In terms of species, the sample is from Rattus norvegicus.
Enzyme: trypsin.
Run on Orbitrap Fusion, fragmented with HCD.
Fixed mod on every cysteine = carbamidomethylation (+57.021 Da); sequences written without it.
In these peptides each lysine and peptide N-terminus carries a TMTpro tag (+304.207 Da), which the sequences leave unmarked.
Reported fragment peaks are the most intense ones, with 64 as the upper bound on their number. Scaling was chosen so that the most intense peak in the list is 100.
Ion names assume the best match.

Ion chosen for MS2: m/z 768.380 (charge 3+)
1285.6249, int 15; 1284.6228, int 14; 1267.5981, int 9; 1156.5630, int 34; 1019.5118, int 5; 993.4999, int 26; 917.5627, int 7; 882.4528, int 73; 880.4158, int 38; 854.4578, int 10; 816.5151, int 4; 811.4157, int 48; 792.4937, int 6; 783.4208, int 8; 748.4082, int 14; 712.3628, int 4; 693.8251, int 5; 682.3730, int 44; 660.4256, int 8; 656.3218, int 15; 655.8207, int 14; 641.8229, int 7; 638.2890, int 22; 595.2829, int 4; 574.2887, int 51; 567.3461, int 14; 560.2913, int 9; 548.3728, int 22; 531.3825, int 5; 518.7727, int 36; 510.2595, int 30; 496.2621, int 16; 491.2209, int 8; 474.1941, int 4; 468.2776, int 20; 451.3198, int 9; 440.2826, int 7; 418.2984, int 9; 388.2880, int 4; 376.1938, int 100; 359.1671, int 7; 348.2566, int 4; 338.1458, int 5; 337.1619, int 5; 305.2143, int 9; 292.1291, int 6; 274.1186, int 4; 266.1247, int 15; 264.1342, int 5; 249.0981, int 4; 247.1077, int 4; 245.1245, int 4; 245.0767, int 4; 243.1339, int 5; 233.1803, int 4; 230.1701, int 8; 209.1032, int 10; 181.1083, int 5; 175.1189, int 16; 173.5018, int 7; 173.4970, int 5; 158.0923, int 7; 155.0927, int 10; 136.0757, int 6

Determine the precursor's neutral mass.
Evaluating 3 × (m/z − 1.00728) gives 2302.118 Da.

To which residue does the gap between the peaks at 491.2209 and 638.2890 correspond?
Difference 147.0681, in line with phenylalanine (F) (residue mass 147.0684).

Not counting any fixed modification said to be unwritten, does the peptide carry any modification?
None.

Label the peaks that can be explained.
{"136.0757": "imm. Y", "158.0923": "y1-NH3", "175.1189": "y1", "181.1083": "internal AH-CO", "209.1032": "internal AH", "243.1339": "internal LE", "245.0767": "internal DE", "245.1245": "y2-NH3", "264.1342": "internal QY-CO", "266.1247": "internal HQ", "292.1291": "internal QY", "305.2143": "whole tag", "337.1619": "internal AHQ", "338.1458": "internal EAH", "359.1671": "y4-NH3", "376.1938": "y4", "440.2826": "a1", "468.2776": "b1", "474.1941": "y5-NH3", "491.2209": "y5", "510.2595": "b6²⁺", "567.3461": "b2", "574.2887": "b7²⁺", "638.2890": "y6", "655.8207": "b8²⁺", "656.3218": "b8²⁺ 13C", "682.3730": "b3", "712.3628": "b9²⁺", "783.4208": "a4", "811.4157": "b4", "854.4578": "a5", "880.4158": "y8", "882.4528": "b5", "993.4999": "y9", "1019.5118": "b6", "1156.5630": "y10", "1267.5981": "y11-NH3", "1284.6228": "y11", "1285.6249": "y11 13C"}

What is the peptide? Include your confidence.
{"YVDEAHQYILEFDGGSR": "99%"}